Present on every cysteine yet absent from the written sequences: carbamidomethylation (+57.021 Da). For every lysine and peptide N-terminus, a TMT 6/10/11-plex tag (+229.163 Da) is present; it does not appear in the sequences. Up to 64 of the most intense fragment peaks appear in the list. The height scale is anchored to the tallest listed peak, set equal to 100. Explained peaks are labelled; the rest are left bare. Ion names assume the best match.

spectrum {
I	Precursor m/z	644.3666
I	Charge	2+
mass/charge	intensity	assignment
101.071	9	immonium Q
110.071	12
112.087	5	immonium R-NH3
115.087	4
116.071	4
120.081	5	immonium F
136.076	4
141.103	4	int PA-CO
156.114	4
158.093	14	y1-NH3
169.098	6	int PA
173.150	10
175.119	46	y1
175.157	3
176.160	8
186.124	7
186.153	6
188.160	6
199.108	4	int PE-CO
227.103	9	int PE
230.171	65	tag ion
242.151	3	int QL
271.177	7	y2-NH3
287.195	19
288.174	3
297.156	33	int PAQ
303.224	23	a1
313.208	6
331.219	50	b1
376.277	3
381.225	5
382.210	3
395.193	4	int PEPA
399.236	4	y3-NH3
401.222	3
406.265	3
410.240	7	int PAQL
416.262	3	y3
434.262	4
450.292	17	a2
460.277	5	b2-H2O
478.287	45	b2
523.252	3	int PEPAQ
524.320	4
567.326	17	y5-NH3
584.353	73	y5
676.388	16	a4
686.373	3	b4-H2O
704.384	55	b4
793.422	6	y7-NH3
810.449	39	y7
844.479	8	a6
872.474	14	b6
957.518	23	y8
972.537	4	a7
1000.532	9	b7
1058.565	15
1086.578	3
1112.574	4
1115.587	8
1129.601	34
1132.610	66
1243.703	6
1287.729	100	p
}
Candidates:
1. TFPEPAQLR, 0.99
Modified residues: only the fixed ones; Formula: C56[13C]4H95N14[15N]O16; Calculated mass: 1286.7186 Da; Backbone bonds with an ion: 6 of 8; From protein: Zinc finger protein 579 (ZNF579, Q8NAF0); Location: 108-116; Protein's organism: Homo sapiens

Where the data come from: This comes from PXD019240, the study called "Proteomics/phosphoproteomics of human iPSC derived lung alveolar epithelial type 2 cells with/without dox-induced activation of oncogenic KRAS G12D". Source species: Homo sapiens. The sample: strain: iPSC line with NKX2-1 GFP and SFTPC tdTomato reporters; material: iPSC-derived alveolar epithelial type 2 cells; genotype: doxycycline-inducible KRAS G12D in AAVS1; extract: whole proteome; tmt mix: doxycycline vs vehicle. Digest: trypsin. These spectra were measured on Q Exactive HF-X. Processing: isotope clusters collapsed and converted to charge 1; other peaks left as measured.